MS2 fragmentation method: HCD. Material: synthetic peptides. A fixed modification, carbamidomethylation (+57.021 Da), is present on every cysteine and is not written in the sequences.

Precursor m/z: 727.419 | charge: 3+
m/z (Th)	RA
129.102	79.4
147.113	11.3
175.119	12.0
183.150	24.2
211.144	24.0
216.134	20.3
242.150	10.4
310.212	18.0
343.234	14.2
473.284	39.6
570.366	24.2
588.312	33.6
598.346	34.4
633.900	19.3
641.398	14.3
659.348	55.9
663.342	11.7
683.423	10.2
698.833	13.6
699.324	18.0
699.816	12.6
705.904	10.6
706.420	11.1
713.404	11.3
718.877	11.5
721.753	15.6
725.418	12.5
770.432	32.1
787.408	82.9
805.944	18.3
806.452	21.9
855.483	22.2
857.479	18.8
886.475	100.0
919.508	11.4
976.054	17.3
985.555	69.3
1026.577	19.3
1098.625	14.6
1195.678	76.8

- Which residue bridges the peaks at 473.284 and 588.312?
  Observed 115.028, residue mass 115.027, matched to aspartate (D).

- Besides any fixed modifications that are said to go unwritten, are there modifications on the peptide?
  No, there is none to report.

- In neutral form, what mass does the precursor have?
  The neutral mass is 2179.235 Da, from (m/z − 1.00728) × 3.

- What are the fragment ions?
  {"y1 +R": 175.12, "y4 +AVQ": 473.28, "y5 +D": 588.31, "y6 +A": 659.35, "y7 +Q": 787.41, "y8 +V": 886.48, "y10 +LV": 1098.63, "y11 +P": 1195.68, "y13++ +SK": 705.90, "y15++ +AE": 805.94, "y16++ +V": 855.48, "y17++ +Q": 919.51, "y18++ +L": 976.05, "y19++ +T": 1026.58, "b3 +KTL": 343.23, "b5 +QV": 570.37, "b6 +A": 641.40, "b7 +E": 770.43, "b8 +S": 857.48, "b9 +K": 985.56, "b11++ +PL": 598.35, "precursor-NH3+++": 721.75, "int PL-CO": 183.15, "int PL": 211.14, "int SK": 216.13, "int LQ": 242.15, "int PLV": 310.21, "y15++ isotope": 806.45}

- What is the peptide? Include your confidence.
  KTLQVAESKPLVVQADAVQR [0.99]

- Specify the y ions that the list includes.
  y1, y4, y5, y6, y7, y8, y10, y11, y13, y15, y16, y17, y18 and y19.